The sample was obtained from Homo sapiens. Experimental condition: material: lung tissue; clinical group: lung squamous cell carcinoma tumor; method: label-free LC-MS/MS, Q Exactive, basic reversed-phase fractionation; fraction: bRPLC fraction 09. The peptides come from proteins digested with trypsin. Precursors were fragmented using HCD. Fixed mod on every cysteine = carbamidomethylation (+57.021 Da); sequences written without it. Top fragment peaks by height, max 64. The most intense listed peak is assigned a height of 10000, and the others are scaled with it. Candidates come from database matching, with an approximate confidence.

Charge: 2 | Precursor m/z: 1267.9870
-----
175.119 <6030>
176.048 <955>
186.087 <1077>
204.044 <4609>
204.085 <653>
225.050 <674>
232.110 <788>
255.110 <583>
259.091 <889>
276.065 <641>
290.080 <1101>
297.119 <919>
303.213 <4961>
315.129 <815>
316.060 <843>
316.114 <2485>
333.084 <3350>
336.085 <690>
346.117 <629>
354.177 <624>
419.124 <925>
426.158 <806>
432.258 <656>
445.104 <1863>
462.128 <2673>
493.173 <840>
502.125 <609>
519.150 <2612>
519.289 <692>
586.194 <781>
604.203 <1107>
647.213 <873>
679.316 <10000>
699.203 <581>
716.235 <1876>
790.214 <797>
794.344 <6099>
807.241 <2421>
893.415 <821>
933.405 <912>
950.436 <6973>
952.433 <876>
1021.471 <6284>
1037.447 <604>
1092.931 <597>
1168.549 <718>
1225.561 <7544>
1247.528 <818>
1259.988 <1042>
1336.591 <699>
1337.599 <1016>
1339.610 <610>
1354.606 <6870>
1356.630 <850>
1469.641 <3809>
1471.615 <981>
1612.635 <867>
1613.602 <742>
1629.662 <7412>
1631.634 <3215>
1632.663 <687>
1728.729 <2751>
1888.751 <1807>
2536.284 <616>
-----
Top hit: (+43.01)-CEEGQCVCDEGFAGVDCSEKR (0.99)
Mods: carbamylation on the N-terminus
Calculated monoisotopic mass: 2533.9567 Da
Matched intensity: 80%
Protein: Tenascin (TNC, P24821)
Organism: Homo sapiens
Neutral mass: 2533.959 Da
Order not shown by the fragments: none
Fragment assignments:
  175.119 y1
  176.048 a1
  186.087 internal GQ
  204.044 b1
  259.091 internal EE
  276.065 internal CD
  297.119 internal EGQ-H2O
  303.213 y2
  315.129 internal EGQ
  316.114 internal EEG
  333.084 b2
  346.117 internal GQC
  432.258 y3
  462.128 b3
  519.150 b4
  519.289 y4
  647.213 b5
  679.316 y5
  790.214 b6-NH3
  794.344 y6
  807.241 b6
  893.415 y7
  933.405 y8-NH3
  950.436 y8
  1021.471 y9
  1092.931 y19-H2O^2
  1168.549 y10
  1225.561 y11
  1336.591 y12-H2O
  1337.599 y12-H2O+i
  1354.606 y12
  1469.641 y13
  1612.635 y14-NH3
  1629.662 y14
  1728.729 y15
  1888.751 y16